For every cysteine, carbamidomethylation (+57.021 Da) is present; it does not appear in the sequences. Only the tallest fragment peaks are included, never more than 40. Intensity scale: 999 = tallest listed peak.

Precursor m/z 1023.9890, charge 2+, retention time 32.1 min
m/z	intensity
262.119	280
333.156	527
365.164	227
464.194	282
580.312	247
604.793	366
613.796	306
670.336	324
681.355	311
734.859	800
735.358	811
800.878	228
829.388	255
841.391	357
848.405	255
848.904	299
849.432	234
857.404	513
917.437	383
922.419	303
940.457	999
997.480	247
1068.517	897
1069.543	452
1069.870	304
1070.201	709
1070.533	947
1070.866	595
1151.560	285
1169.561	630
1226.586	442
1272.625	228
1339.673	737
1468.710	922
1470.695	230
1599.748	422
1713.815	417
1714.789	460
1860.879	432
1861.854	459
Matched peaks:
mz,ion
580.312,b(5)
681.355,b(6) +T
841.391,b(7) +C
940.457,b(8) +V
997.480,b(9) +G
1068.517,b(10) +A
1169.561,b(11) +T
1226.586,b(12) +G
613.796,b(12)(2+)
1339.673,b(13) +L
670.336,b(13)(2+)
1468.710,b(14) +E
734.859,b(14)(2+)
1599.748,b(15) +M
1713.815,b(17) +GG
857.404,b(17)(2+)
1860.879,b(18) +F
1151.560,b(11)-H2O
604.793,b(12)-H2O(2+)
848.405,b(17)-H2O(2+)
262.119,internal GGF
333.156,internal GGFA
735.358,b(14)(2+)+i
848.904,b(17)-H2O(2+)+i
Possible identities:
#1 LTDHLTCVGATGLEMGGFAP, probability 99%
Modifications: only the fixed ones | Molecular formula: C88H139N23O29S2 | Monoisotopic mass: 2045.9550 Da | Error: +4.1 ppm | Matched intensity: 65% | Backbone bonds with an ion: 13 of 19 | Protein: NADH-quinone oxidoreductase subunit D (nuoD, Q1D8S7) | Position in protein: 132-151 | Peptide ends: one end was not made by the enzyme

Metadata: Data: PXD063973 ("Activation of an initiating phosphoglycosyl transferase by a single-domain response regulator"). The sample was prepared from Myxococcus xanthus DK 1622. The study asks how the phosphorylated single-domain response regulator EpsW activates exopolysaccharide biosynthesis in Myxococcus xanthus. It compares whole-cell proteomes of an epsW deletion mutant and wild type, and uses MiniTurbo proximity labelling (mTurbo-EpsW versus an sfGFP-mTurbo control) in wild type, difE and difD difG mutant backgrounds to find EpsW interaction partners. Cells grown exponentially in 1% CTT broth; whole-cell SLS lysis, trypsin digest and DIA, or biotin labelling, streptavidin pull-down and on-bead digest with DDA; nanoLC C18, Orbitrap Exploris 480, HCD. Sample details: strain: DK1622 background; material: cells. The protease here was trypsin. Mass spectrometer Orbitrap Exploris 480, fragmentation HCD.